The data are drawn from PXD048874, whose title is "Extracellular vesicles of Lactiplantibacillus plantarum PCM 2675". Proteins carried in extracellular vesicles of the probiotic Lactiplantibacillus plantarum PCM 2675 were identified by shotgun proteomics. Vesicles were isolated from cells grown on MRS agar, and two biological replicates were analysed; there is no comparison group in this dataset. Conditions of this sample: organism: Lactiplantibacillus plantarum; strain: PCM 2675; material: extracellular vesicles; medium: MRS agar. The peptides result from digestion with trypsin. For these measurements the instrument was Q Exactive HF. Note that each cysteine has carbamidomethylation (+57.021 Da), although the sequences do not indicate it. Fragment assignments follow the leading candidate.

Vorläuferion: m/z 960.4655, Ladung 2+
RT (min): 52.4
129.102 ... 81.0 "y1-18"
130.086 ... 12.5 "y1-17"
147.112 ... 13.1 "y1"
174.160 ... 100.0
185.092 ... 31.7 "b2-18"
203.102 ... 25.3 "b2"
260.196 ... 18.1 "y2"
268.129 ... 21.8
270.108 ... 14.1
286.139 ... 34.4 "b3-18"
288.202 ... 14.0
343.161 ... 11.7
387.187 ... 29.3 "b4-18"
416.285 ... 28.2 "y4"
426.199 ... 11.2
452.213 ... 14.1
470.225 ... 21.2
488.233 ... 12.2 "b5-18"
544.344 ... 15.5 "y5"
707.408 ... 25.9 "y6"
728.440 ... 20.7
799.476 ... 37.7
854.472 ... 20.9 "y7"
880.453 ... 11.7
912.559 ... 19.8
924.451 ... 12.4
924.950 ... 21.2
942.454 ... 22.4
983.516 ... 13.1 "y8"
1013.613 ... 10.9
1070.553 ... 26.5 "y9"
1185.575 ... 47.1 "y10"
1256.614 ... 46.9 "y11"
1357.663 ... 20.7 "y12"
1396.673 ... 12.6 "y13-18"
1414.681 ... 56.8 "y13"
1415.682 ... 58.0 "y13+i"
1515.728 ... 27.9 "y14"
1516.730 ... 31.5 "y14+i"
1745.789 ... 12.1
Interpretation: TTTTTGTADSEFYQGVIK
Match confidence: very strong
Formula: C83H130N20O32; Monoisotopic mass: 1918.9160 Da; Mass error: +0.2 ppm; Intensity explained: 65%; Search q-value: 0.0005; Source protein: Pheromone (JH395_10475, A0A0G9GKL5); Measured neutral mass: 1918.916 Da